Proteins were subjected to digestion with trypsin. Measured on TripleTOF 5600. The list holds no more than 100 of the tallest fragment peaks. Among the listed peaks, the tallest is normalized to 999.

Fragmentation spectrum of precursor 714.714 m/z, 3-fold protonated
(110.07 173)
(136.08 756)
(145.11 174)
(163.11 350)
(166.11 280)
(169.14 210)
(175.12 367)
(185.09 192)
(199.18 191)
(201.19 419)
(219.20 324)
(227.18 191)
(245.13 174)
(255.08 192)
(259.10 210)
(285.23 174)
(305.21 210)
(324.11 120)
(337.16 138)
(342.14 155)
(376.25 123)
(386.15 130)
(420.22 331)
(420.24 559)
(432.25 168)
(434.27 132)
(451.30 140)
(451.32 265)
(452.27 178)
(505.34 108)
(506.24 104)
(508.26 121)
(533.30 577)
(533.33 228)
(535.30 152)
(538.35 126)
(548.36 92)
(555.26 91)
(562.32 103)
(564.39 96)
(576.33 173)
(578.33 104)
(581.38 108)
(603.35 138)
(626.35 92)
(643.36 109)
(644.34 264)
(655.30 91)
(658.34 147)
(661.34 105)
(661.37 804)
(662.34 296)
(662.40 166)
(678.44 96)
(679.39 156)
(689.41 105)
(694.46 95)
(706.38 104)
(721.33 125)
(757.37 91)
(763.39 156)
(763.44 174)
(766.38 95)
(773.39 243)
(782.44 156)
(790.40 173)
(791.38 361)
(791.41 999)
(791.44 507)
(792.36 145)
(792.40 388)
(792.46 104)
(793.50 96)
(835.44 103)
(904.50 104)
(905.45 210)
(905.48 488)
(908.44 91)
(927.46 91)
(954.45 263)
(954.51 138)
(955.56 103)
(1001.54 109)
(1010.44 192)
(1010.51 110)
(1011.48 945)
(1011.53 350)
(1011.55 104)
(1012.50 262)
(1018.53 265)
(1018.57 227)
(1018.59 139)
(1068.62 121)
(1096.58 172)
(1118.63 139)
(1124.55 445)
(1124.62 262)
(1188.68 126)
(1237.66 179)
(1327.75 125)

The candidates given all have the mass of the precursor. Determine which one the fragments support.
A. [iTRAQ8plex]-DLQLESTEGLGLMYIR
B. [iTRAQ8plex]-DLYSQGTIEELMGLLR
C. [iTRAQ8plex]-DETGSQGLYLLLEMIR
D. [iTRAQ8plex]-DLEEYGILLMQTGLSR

It's D: [iTRAQ8plex]-DLEEYGILLMQTGLSR. The counts of b and y ions that match are 3 for A, 3 for B, 3 for C and 13 for D.

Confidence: very strong
Identified fragments:
mz,ion
791.41,b(4)
1011.48,b(6)
661.37,y(6)
136.08,Y immonium
533.30,y(5)
420.24,b(1)
905.48,y(8)
792.40,y(7)
175.12,y(1)
644.34,b(3)-H2O
773.39,b(4)-H2O
533.33,b(2)
1018.57,y(9)
305.21,tag ion
1237.66,b(8)
432.25,y(4)
1188.68,y(11)
643.36,y(6)-H2O
1001.54,y(9)-NH3